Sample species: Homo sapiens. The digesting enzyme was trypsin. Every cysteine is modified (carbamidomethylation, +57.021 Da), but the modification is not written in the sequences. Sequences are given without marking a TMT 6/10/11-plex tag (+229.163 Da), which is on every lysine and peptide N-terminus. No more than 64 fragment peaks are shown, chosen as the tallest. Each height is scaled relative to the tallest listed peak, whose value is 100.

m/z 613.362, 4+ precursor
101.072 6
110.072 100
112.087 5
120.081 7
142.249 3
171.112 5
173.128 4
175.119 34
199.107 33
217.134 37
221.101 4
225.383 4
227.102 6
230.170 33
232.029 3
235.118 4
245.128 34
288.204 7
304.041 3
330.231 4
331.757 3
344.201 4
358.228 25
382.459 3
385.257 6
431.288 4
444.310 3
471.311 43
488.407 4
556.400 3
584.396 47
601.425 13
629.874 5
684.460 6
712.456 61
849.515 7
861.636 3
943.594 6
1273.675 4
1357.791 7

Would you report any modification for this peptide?
The answer is no.

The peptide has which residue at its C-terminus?
Arginine (R)

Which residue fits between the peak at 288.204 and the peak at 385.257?
The gap comes to 97.053. The residue that fits is proline (P), residue mass 97.053.

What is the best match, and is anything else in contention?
{"QLLQHPFVTVDSNKPIR": "near certain"}

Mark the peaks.
  101.072 Imm-Q
  110.072 Imm-H
  112.087 Imm-R-NH3
  120.081 Imm-F
  175.119 y1
  217.134 internal PF-CO
  230.170 cleaved tag
  235.118 internal HP
  245.128 internal PF
  288.204 y2
  330.231 a1
  358.228 b1
  385.257 y3
  471.311 b2
  556.400 a3
  584.396 b3
  629.874 y9^2
  684.460 a4
  712.456 b4
  849.515 b5
  943.594 y6
  1357.791 y10